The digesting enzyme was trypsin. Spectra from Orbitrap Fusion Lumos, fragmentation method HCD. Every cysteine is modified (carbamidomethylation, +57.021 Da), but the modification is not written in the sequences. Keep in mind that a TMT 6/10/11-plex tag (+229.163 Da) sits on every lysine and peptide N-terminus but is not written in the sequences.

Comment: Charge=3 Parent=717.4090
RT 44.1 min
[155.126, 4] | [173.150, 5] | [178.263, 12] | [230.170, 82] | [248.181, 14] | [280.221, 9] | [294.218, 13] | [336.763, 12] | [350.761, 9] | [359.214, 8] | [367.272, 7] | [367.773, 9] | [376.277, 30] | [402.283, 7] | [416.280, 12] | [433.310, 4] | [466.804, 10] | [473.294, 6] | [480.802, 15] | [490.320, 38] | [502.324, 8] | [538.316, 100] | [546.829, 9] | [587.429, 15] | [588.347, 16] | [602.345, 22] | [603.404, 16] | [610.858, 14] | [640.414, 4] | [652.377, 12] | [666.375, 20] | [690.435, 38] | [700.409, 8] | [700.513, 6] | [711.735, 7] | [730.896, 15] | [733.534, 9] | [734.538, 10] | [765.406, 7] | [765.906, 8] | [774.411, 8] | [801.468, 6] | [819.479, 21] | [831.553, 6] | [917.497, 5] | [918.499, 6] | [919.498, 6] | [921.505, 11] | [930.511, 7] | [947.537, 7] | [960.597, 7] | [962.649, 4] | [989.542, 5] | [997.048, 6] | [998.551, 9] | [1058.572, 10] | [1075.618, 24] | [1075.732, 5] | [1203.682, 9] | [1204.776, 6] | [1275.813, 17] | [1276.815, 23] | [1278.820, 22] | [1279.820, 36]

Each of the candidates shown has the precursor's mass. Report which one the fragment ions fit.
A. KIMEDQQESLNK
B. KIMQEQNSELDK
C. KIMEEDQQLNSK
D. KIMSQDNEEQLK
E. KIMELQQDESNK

Selected: A, KIMEDQQESLNK.

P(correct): 99%
What each peak is: intact tag 230.170, b1 2+ 294.218, b2 2+ 350.761, y1 376.277, b3 2+ 416.280, y2-NH3 473.294, b4 2+ 480.802, y2 490.320, b5 2+ 538.316, b1 587.429, b6 2+ 602.345, y3 603.404, b7 2+ 666.375, y4 690.435, b2 700.513, p-NH3 3+ 711.735, b8 2+ 730.896, b9-H2O 2+ 765.406, b9-NH3 2+ 765.906, b9 2+ 774.411, y5-H2O 801.468, y5 819.479, b3 831.553, y6-NH3 930.511, y6 947.537, b4 960.597, y7-NH3 1058.572, b5 1075.618, b6 1203.682